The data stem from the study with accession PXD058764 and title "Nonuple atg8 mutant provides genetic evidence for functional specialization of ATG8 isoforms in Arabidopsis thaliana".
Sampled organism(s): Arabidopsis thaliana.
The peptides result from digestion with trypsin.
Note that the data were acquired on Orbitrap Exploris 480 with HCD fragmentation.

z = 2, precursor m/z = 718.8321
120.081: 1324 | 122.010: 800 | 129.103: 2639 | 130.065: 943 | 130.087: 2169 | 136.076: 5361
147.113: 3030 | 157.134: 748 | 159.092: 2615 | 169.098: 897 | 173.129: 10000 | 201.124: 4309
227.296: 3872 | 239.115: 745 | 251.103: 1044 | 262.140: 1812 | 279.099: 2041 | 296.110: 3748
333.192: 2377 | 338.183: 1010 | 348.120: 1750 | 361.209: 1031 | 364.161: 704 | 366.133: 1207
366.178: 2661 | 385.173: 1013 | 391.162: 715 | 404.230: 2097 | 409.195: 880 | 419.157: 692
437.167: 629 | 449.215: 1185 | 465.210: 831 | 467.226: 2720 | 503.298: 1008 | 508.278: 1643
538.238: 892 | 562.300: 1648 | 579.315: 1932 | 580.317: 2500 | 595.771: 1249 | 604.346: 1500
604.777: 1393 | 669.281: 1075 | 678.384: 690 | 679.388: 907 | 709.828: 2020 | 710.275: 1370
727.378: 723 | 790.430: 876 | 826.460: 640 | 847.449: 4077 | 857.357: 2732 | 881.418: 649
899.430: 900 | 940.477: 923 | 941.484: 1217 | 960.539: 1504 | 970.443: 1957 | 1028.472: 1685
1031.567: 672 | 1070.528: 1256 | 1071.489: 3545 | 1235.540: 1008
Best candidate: S[Formyl]LHTLFGDELC[Methylthio]K
Confidence: about even, 45%
Close rivals: [Formyl]-SLHTLFGDELC[Methylthio]K, about even, 40%
The site of the modification is ambiguous.
Protein: Albumin (ALB, P02769); Location: 89-100
Explained peaks, assuming the first:
ion	m/z
y1	147.113
y2	296.110
y3	409.195
y4	538.238
y7	857.357
y8	970.443
y9	1071.489
y10++	604.777
b3	366.178
b4	467.226
b5	580.317
b6	727.378
b8	899.430
b9	1028.472
y1-H2O	129.103
y1-NH3	130.087
y10-H2O++	595.771
b4-H2O	449.215
b5-H2O	562.300
b8-H2O	881.418
a2	201.124
a3	338.183
parent-H2O++	709.828
int HT	239.115
F immonium	120.081